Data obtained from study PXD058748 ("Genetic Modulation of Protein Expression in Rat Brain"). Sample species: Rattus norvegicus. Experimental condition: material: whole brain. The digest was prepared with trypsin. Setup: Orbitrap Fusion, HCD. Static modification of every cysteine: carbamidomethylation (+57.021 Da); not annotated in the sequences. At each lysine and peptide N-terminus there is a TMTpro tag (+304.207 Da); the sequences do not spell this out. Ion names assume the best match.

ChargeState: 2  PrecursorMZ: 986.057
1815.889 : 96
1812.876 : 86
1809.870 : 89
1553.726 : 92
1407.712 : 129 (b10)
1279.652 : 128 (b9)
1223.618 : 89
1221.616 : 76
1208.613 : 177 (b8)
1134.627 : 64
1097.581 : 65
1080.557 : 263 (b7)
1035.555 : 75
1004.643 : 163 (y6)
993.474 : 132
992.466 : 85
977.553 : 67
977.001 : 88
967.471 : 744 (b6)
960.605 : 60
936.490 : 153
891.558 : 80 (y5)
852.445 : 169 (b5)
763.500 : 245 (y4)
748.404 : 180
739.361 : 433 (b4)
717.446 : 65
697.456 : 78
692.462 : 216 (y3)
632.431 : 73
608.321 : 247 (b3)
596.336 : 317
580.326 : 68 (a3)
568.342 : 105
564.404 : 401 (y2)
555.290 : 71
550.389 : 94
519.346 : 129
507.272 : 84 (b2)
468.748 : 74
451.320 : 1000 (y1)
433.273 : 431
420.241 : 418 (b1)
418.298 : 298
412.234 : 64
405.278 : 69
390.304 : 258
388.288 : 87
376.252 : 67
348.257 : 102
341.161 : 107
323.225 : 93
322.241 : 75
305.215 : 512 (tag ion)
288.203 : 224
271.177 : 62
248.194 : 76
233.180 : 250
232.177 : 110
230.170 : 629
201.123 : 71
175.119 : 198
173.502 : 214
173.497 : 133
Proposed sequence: DSTMLDLQAQLK
Probability: 0.99
Close rivals: none
PTMs: only the fixed ones; Chemical formula: C73[13C]14H149N17[15N]4O27S; Calculated mass: 1970.1004 Da; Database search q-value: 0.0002; Precursor neutral mass: 1970.099 Da; Residues the ladder does not order: none
Likely interfering peptide: ITLETDEDMVTEIR, charge 2, m/z 985.01; its peaks: 175.119 (y1), 288.203 (y2), 519.346 (b2), 632.431 (b3), 748.404 (y6), 977.553 (b6), 992.466 (y8), 1221.616 (b8)